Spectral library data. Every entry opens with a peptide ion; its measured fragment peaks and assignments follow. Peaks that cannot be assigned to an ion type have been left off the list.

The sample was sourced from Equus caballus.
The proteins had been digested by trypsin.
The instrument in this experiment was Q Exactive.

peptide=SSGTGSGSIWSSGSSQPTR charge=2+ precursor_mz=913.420
1) 1092.505 | 100 y10
2) 906.424 | 69 y9
3) 373.218 | 47 y3
4) 1349.635 | 31 y13
5) 819.392 | 28 y8
6) 1205.583 | 20 y11
7) 603.235 | 10 b8-H2O
8) 1292.613 | 10 y12
9) 356.190 | 8 y3-NH3
10) 732.360 | 7 y7
11) 1493.693 | 7 y15
12) 588.306 | 6 y5
13) 372.151 | 6 b5-H2O
14) 214.082 | 6 b3-H2O
15) 675.338 | 6 y6
Estimated probability: 99%

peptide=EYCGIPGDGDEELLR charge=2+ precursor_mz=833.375
1) 1100.524 | 100 y10
2) 550.766 | 73 y10++
3) 538.234 | 51 a5
4) 435.134 | 45 b4-H2O
5) 453.145 | 25 b4
6) 378.112 | 20 b3-H2O
7) 566.229 | 17 b5
8) 265.118 | 10 a2
9) 293.113 | 9 b2
10) 831.422 | 9 y7
11) 274.122 | 9 internal-CGI
12) 275.103 | 6 b2-H2O
13) 437.185 | 6 internal-YCGI
14) 1003.468 | 5 y9
15) 324.102 | 5 internal-YCG
16) 659.372 | 5 y5
17) 143.118 | 5 internal-GI-CO
18) 548.219 | 4 b5-H2O
19) 607.306 | 4 y11++
20) 946.450 | 4 y8
21) 442.156 | 3 internal-PGDGD
22) 396.122 | 3 b3
23) 243.135 | 3 internal-EL
24) 288.204 | 3 y2
25) 171.113 | 3 internal-GI
26) 401.286 | 2 y3
27) 267.080 | 2 internal-YC
28) 175.118 | 2 y1
Estimated probability: 99%